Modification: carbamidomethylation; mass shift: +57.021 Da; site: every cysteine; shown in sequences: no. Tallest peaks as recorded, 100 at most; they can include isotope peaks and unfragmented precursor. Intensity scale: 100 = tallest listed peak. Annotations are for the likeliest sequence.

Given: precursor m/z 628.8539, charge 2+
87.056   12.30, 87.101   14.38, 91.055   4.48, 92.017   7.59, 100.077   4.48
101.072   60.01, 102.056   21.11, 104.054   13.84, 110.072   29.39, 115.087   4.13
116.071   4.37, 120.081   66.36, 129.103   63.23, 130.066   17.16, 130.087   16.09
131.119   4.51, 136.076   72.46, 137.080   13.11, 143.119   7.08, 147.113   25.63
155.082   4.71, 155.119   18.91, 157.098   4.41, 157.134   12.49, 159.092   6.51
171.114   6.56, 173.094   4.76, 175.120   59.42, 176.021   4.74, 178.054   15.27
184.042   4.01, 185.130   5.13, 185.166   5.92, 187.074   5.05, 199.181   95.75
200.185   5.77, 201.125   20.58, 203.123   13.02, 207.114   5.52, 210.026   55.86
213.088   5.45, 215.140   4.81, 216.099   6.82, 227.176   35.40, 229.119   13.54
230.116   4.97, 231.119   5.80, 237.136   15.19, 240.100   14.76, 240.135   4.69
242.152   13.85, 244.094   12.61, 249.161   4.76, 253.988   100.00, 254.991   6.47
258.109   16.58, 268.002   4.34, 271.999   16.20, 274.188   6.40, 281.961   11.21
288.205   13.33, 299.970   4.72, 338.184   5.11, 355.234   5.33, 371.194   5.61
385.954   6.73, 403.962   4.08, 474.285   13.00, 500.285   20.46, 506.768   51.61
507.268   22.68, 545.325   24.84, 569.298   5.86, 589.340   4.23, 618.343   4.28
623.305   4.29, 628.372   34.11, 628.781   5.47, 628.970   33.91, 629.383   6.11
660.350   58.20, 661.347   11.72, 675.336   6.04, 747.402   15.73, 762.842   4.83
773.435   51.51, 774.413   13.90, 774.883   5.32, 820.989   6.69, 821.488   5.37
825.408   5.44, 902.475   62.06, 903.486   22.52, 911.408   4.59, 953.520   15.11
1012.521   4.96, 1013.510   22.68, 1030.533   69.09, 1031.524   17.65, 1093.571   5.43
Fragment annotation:
101.07 → Q immonium
102.06 → E immonium
159.09 → W immonium
175.12 → y1
199.18 → a2
200.19 → a2 M+1
227.18 → b2
288.21 → y2
355.23 → b3
371.19 → internal-LQE
474.29 → y3
506.77 → y8-H2O++
507.27 → y8-H2O++ M+1
545.33 → y4
660.35 → y5
661.35 → y5 M+1
773.44 → y6
902.48 → y7
1012.52 → y8-H2O
1013.51 → y8-NH3
1030.53 → y8
Rank 1: LLQEIDAWLR
Confidence: very high
PTMs: none | Formula: C58H93N15O16 | Monoisotopic mass: 1255.6925 Da | Precursor mass error: +0.6 ppm | Share of listed intensity explained: 39% | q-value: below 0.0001 | Measured neutral mass: 1255.693 Da | Order not shown by the fragments: none

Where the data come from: Digestion protease: trypsin. Instrument of acquisition: Q Exactive.